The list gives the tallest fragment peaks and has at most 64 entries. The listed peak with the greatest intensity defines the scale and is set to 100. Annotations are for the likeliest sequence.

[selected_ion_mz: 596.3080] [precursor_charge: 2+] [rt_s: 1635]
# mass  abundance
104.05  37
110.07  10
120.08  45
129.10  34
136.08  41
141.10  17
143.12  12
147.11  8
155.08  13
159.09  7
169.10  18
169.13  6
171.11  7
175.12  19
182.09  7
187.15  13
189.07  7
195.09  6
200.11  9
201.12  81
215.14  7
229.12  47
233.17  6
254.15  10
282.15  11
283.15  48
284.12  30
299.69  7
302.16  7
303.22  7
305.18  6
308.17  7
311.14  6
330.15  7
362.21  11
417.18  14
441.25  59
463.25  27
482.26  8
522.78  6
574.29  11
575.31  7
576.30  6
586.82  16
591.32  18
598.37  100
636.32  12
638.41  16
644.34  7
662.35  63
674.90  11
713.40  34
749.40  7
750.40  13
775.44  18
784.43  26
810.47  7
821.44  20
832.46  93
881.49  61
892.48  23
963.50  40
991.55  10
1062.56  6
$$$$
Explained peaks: 147.11 (y1) | 305.18 (y3) | 362.21 (y4) | 463.25 (y5) | 591.32 (y6) | 662.35 (y7) | 775.44 (y8) | 832.46 (y9) | 963.50 (y10) | 482.26 (y10²⁺) | 229.12 (b2) | 417.18 (b4) | 129.10 (y1-H2O) | 574.29 (y6-NH3) | 644.34 (y7-H2O) | 201.12 (a2) | 302.16 (internal LMG) | 104.05 (imm. M)
Ranking: {"DLMGLAQTGTGK": "very high, 99%"}
Molecular formula: C49H86N14O18S
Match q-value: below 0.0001
From protein: DEAD-box ATP-dependent RNA helicase RhpA (C3Y92_01245, A0A4P6HG71)
Precursor neutral mass: 1190.601 Da
Residues whose order the peaks leave open: D1-L2, T10-G11

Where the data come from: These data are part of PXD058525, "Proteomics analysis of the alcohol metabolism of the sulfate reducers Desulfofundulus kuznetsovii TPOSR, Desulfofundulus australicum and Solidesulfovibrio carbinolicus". Experimental condition: material: cells; genotype: wild type; treatment: electron donor: methanol; dose: 20 mM; medium: sulfate basal medium with cobalt and vitamin B12; time: mid-exponential phase. Protease: trypsin. The measurements used Orbitrap Exploris 480 as the mass spectrometer and HCD for fragmentation.